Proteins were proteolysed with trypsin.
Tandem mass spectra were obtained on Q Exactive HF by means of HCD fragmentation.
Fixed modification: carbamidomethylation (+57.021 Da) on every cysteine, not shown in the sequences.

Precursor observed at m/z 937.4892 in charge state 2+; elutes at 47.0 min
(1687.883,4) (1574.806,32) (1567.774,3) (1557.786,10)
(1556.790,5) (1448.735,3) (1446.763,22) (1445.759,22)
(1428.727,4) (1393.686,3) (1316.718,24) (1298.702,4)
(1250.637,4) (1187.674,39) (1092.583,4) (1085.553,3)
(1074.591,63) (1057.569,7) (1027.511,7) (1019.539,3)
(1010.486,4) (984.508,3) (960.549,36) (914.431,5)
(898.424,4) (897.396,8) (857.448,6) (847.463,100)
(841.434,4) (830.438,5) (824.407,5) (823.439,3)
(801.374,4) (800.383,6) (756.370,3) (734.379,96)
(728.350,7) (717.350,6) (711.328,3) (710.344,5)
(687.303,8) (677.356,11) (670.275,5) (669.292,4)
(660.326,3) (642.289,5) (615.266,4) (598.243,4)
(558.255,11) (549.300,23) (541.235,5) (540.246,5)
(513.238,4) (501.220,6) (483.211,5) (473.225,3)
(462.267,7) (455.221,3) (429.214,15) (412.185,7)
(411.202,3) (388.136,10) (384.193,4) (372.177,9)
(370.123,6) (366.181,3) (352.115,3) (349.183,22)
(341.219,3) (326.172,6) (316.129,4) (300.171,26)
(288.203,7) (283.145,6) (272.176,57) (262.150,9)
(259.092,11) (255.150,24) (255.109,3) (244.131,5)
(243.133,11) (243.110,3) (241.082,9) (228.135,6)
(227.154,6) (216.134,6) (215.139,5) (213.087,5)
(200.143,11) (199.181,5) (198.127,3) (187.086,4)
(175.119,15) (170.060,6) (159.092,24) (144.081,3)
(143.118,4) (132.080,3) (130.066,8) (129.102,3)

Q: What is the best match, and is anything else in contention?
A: WLEEELNILGQSISSR (prob. 0.99)

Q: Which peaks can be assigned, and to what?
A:
ion	m/z
imm. W	159.092
y1	175.119
int. LE-CO	215.139
int. LN	228.135
int. EE-H2O	241.082
int. LE	243.133
int. EE	259.092
y2	262.150
a2	272.176
b2	300.171
int. LNI	341.219
y3	349.183
int. EEE-H2O	370.123
int. LEE	372.177
int. EEE	388.136
b3-H2O	411.202
b3	429.214
y4	462.267
int. LEEE	501.220
b4-H2O	540.246
y5	549.300
b4	558.255
y6-NH3	660.326
b5-H2O	669.292
y6	677.356
b5	687.303
y7-NH3	717.350
y7	734.379
b6	800.383
y8-NH3	830.438
y8	847.463
b7-NH3	897.396
b7	914.431
y9	960.549
b8-NH3	1010.486
b8	1027.511
y10-NH3	1057.569
y10	1074.591
y11	1187.674
y12-H2O	1298.702
y12	1316.718
y13-NH3	1428.727
y13	1445.759
y13 13C	1446.763
y14-H2O	1556.790
y14-NH3	1557.786
y14	1574.806
y15	1687.883

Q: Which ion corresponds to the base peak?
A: mz=847.463; ion=y8; description=the last 8 residues (LGQSISSR), charge 1+

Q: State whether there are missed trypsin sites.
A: Missed cleavages: none.

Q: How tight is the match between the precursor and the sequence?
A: The m/z calculates to 937.4863, so the error is +3.0 ppm.